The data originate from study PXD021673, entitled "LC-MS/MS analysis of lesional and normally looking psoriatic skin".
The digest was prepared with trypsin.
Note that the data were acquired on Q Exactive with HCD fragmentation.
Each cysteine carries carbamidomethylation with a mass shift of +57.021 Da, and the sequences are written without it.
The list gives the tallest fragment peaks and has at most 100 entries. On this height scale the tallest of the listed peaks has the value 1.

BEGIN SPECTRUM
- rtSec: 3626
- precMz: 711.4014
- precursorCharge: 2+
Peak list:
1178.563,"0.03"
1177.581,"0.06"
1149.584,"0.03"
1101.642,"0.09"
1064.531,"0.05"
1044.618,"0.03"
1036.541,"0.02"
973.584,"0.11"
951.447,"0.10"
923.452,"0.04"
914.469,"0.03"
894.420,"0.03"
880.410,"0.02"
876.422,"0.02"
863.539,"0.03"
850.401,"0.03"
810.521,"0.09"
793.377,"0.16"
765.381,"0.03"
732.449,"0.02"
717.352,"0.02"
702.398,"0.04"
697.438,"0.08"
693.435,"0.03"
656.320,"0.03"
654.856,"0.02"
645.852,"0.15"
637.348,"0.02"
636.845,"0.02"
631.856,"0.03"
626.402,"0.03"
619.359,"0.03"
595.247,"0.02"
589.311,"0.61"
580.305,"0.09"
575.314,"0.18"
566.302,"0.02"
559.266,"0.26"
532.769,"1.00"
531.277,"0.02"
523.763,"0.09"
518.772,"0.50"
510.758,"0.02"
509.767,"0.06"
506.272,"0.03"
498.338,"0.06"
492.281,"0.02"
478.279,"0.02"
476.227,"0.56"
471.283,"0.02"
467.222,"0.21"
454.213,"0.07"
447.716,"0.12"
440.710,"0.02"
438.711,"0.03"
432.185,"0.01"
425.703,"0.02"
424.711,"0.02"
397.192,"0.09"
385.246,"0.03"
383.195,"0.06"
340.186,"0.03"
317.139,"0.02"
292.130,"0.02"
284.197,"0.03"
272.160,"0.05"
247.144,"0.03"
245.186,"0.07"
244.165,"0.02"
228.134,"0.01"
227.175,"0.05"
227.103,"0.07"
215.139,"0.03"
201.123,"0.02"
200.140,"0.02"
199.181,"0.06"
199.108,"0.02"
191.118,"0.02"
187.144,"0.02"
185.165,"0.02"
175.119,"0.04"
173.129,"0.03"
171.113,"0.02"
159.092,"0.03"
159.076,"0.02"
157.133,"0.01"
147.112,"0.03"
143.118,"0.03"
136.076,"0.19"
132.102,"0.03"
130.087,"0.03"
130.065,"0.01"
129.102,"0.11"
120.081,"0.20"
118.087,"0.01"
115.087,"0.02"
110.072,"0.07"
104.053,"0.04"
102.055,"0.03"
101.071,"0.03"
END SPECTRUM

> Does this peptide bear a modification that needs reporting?
No, there is none to report.

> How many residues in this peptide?
Length: 12 residues.

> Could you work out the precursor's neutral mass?
Neutral mass = 2 × (m/z − 1.00728) = 1420.788 Da.

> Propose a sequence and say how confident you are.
{"CRIEPHTGLLLL": "secure, 99%"}

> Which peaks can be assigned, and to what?
102.06 imm(E); 110.07 imm(H); 132.10 y1; 143.12 GL-CO internal; 159.08 TG internal; 171.11 GL internal; 199.11 EP-CO internal; 227.10 EP internal; 227.18 y2-H2O; 245.19 y2; 272.16 TGL internal; 284.20 GLL internal; 317.14 b2; 340.19 IEP internal; 385.25 TGLL internal; 397.19 b6++; 438.71 b7-H2O++; 447.72 b7++; 467.22 b8-H2O++; 476.23 b8++; 506.27 PHTGL internal; 523.76 b9-H2O++; 532.77 b9++; 559.27 b4; 580.31 b10-H2O++; 589.31 b10++; 619.36 PHTGLL internal; 636.85 b11-H2O++; 637.35 b11-H2O++ isotope; 645.85 b11++; 656.32 b5; 702.40 p-H2O++; 765.38 a6; 793.38 b6; 863.54 y8; 876.42 b7-H2O; 894.42 b7; 923.45 a8; 951.45 b8; 1036.54 a9; 1064.53 b9